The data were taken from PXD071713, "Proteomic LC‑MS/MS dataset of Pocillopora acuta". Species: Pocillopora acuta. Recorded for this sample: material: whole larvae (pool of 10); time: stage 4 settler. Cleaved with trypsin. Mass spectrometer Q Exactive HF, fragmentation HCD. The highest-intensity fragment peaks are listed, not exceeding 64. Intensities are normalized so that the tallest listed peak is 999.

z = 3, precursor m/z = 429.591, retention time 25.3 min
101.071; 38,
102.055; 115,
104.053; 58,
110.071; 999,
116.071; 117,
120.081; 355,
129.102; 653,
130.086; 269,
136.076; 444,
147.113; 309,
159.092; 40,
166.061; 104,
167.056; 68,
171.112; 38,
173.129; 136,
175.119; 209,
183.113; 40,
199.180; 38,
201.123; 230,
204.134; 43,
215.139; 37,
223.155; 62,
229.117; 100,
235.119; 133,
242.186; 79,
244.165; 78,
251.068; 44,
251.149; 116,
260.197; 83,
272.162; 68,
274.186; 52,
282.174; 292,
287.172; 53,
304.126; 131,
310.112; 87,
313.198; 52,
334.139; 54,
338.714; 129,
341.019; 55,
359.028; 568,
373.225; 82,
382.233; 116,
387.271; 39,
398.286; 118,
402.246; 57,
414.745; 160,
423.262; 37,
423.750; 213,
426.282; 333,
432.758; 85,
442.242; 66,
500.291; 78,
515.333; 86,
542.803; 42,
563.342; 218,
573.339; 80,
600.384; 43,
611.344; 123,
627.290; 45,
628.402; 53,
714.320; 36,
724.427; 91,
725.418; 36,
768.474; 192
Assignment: RGVIHLSTYLK, 0.99
PTMs: none | Elemental formula: C59H99N17O15 | Calculated mass: 1285.7507 Da | Explained intensity: 59% | Observed mass: 1285.751 Da | Residues whose order the peaks leave open: R1-V3
Ion assignments: 110.071 H immonium, 129.102 y1-18, 130.086 y1-17, 136.076 Y immonium, 147.113 y1, 173.129 internal LS-28, 183.113 internal LS-18, 201.123 internal LS, 223.155 internal IH-28, 242.186 y2-18, 251.149 internal IH, 260.197 y2, 282.174 b5^2, 313.198 b3, 338.714 b6^2, 373.225 b7-18^2, 382.233 b7^2, 398.286 a4, 423.262 y3, 423.750 b8-18^2, 426.282 b4, 432.758 b8^2, 563.342 b5, 611.344 y5, 724.427 y6